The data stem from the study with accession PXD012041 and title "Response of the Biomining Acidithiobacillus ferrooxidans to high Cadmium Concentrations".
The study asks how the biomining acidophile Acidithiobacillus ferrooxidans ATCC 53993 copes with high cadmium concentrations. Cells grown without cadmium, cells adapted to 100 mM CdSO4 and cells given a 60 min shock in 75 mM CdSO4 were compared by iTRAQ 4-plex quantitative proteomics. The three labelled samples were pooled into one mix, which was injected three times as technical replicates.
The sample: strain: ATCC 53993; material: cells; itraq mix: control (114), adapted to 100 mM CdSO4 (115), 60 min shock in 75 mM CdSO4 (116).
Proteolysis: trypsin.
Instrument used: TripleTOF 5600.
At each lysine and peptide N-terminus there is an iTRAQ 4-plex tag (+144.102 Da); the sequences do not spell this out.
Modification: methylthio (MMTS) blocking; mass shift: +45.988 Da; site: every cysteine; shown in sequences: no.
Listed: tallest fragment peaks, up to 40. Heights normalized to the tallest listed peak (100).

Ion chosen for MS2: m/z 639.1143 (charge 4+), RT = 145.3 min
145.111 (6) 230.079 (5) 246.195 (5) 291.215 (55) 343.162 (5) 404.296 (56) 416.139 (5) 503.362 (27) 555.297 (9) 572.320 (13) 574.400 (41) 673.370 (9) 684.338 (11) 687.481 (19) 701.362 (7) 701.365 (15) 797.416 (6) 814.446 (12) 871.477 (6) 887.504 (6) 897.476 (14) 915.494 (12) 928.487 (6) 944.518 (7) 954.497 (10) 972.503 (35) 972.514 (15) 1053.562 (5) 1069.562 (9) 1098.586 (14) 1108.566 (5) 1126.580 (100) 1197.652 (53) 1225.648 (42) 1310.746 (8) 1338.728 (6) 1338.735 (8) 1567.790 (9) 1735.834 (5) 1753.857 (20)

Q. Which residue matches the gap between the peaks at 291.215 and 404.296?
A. The difference is 113.081, which corresponds to leucine or isoleucine (L/I), residue mass 113.084.

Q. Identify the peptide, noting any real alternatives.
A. VGRDEITGPGVLNDADIIAVLK (confidence 99%)

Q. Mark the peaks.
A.
y1 291.215
y2 404.296
y3 503.362
y4 574.400
y5 687.481
b4 572.320
b5 701.365
b6 814.446
b7 915.494
b8 972.514
b9 1069.562
b10 1126.580
b11 1225.648
b12 1338.735
b14 1567.790
b16 1753.857
y11-H2O 1310.746
b4-NH3 555.297
b5-NH3 684.338
b6-NH3 797.416
b7-H2O 897.476
b8-H2O 954.497
b10-H2O 1108.566
b16-H2O 1735.834
a5 673.370
a8 944.518
a10 1098.586
a11 1197.652
internal NDAD 416.139